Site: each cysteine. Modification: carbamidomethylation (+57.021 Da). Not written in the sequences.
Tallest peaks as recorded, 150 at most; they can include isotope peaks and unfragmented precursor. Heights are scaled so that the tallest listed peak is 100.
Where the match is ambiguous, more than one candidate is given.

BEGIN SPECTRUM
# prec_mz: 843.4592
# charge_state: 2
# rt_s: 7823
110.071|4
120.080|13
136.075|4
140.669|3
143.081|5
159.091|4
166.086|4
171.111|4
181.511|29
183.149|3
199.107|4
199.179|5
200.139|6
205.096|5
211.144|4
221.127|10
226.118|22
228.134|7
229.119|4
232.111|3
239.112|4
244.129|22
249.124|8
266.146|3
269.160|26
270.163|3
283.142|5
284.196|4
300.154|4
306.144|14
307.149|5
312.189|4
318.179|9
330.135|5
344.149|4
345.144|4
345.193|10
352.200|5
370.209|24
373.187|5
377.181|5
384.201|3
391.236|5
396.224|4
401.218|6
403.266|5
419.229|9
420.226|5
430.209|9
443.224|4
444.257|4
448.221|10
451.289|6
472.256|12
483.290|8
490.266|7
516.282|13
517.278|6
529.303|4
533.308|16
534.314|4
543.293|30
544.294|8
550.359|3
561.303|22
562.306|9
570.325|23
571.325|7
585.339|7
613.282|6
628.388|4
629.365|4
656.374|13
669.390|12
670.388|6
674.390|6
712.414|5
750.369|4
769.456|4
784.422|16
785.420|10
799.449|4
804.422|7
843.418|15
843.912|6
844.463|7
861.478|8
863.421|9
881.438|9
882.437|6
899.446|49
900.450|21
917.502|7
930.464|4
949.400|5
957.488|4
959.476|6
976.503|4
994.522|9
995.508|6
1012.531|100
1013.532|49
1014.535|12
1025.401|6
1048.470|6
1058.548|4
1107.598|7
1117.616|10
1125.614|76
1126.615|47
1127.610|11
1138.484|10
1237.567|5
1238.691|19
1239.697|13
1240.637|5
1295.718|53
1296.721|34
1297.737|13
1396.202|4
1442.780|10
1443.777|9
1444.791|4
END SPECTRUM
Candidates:
* AATFGLILDDVSLTHL, probability 0.99
Mods: none
Formula: C77H124N18O24
Theoretical neutral mass: 1684.9036 Da
Mass error: +0.2 ppm
Cleavages seen: 13 of 15
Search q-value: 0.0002
Measured neutral mass: 1684.904 Da
Specificity: one end was not made by the enzyme
Order not fixed by the main ion series: H15-L16
Matched peaks: 1012.53 = y9, 1125.61 = y10, 1295.72 = y12, 899.45 = y8, 1013.53 = y9 13C, 1126.62 = y10 13C, 1296.72 = y12 13C, 543.29 = b6-H2O, 269.16 = y2, 370.21 = y3, 570.33 = y5, 561.30 = b6, 244.13 = b3, 226.12 = b3-H2O, 900.45 = y8 13C, 1238.69 = y11, 533.31 = a6, 784.42 = y7, 306.14 = TFG internal, 1239.70 = y11 13C, 120.08 = imm F, 656.37 = b7-H2O, 1014.54 = y9 13C2, 669.39 = y6, 1127.61 = y10 13C2, 448.22 = b5, 221.13 = TF-CO internal, 1442.78 = y13, 785.42 = y7 13C, 1443.78 = y13 13C, 881.44 = y8-H2O, 430.21 = b5-H2O, 994.52 = y9-H2O, 318.18 = FGL internal, 562.31 = b6 13C, 419.23 = TFGL internal, 544.29 = b6-H2O 13C, 249.12 = TF internal, 483.29 = y4, 1107.60 = y10-H2O, 571.33 = y5 13C, 674.39 = b7, 670.39 = y6 13C, 882.44 = y8-H2O 13C, 377.18 = ATFG internal, 420.23 = a5, 373.19 = b4-H2O, 143.08 = b2, 352.20 = y3-H2O, 205.10 = FG internal, 307.15 = TFG internal 13C, 1444.79 = y13 13C2, 229.12 = LD internal, 110.07 = imm H, 171.11 = GL internal, 769.46 = b8-H2O, 284.20 = GLI internal, 239.11 = TH internal, 534.31 = a6 13C, 270.16 = y2 13C

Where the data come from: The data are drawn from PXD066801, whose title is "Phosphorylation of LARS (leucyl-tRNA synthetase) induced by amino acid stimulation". Sample source (organism): Homo sapiens. The study asks which post-translational modifications leucyl-tRNA synthetase (LARS) acquires when cells are stimulated with amino acids, linked to its lysosomal, mTORC1-activating role. FLAG-tagged LARS expressed in HEK293T cells was affinity-purified after 24 h amino acid starvation or after 1 h amino acid restimulation, and the LARS gel band was analysed for phosphorylation. Sample conditions: strain: HEK293T; material: cells; genotype: overexpression of FLAG-tagged LARS; extract: anti-FLAG affinity purification, in-gel digest of LARS band. Digestion: trypsin. The measurements were made on Orbitrap Eclipse.